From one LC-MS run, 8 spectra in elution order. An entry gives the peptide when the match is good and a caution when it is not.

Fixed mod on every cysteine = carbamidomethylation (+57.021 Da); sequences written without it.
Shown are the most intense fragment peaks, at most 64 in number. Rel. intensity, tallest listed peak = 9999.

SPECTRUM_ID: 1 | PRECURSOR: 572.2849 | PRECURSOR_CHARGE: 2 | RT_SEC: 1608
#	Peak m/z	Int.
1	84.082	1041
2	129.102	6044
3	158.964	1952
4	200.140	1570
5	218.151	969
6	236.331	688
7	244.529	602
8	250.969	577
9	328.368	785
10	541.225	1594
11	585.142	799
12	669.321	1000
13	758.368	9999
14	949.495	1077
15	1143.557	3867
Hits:
- ADAKPADAADAK, 85%
Theoretical neutral mass: 1142.5568 Da; Error: -1.3 ppm; Bonds covered: 3 of 11
Annotation: 218.15 -> y2+, 758.37 -> y8+, 669.32 -> b7+, 129.10 -> y1-H2O+, 200.14 -> y2-H2O+, 1143.56 -> precursor+, 541.23 -> int. PADAAD, 84.08 -> Imm-K-NH3

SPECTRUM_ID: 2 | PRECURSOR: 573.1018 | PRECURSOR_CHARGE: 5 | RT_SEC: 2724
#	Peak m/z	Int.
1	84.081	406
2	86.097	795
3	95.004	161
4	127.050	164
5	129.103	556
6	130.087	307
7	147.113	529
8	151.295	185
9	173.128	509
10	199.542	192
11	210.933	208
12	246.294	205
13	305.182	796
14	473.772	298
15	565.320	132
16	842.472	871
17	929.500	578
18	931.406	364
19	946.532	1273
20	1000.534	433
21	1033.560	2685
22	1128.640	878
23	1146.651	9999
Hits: unassigned

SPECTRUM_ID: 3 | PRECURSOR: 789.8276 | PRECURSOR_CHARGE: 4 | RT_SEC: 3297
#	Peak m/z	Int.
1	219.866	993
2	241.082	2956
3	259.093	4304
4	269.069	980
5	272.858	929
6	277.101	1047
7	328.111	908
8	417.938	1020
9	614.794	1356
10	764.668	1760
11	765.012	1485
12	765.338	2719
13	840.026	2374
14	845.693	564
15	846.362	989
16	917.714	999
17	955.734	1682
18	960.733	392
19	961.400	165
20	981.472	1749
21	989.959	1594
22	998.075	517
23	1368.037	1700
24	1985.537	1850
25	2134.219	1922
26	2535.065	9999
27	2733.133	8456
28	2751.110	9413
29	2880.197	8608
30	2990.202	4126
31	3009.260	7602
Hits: unknown

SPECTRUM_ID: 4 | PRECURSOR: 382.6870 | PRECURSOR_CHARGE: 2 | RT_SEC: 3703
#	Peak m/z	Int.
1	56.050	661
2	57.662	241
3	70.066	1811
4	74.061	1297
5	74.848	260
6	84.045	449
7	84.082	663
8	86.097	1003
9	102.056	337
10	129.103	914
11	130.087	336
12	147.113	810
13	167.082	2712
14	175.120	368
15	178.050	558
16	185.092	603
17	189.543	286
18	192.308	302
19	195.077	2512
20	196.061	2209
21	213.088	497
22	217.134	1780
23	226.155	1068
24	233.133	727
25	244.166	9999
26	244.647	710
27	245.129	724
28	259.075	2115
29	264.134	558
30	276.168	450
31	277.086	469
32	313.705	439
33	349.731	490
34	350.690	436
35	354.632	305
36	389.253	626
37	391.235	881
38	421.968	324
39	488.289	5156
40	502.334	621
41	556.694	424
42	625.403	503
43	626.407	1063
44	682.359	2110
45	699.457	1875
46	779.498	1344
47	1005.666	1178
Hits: not identified

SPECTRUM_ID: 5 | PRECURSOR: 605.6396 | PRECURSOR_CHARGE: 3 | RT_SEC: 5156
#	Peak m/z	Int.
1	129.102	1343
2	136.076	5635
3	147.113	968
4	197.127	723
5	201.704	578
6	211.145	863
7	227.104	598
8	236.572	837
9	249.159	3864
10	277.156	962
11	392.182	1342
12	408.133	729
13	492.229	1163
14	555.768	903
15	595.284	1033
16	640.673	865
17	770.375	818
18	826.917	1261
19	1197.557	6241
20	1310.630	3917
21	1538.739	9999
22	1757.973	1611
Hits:
- YLDLISNDESRNTFK, 80%
Annotation: 147.11 -> y1+, 555.77 -> y9++, 1197.56 -> y10+, 1310.63 -> y11+, 1538.74 -> y13+, 277.16 -> b2+, 392.18 -> b3+, 129.10 -> y1-H2O+, 249.16 -> a2+, 136.08 -> Imm-Y

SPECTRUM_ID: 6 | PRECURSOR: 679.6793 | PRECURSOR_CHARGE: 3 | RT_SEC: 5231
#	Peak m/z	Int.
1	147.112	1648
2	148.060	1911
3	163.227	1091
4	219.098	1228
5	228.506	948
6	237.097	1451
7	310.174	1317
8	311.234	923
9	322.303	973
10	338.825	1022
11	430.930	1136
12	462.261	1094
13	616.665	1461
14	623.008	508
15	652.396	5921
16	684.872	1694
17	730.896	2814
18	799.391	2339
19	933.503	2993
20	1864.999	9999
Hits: no peptide assigned

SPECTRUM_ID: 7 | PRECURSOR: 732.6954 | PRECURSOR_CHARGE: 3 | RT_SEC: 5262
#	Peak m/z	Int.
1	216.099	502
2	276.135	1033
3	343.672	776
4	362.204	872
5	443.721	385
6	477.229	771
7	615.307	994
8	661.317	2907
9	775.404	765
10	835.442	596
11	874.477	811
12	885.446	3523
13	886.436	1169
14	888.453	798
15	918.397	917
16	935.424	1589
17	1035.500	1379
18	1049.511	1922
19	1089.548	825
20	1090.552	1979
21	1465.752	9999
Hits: none found

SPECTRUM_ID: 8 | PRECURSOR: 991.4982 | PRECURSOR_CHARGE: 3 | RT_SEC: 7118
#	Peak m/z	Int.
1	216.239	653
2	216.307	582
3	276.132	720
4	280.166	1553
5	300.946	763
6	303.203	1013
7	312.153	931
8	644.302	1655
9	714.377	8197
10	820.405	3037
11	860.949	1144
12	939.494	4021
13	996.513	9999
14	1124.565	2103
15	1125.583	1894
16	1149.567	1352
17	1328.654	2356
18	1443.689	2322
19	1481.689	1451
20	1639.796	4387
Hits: no confident match

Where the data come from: The material is from Salmonella enterica subsp. enterica serovar Typhimurium str. 14028S. Recorded for this sample: strain: 14028s (NCTC 12023); genotype: wild type; material: whole cell lysate; treatment: growth temperature 20 °C; medium: LB medium. The sample was digested using trypsin. Spectra were acquired on Q Exactive.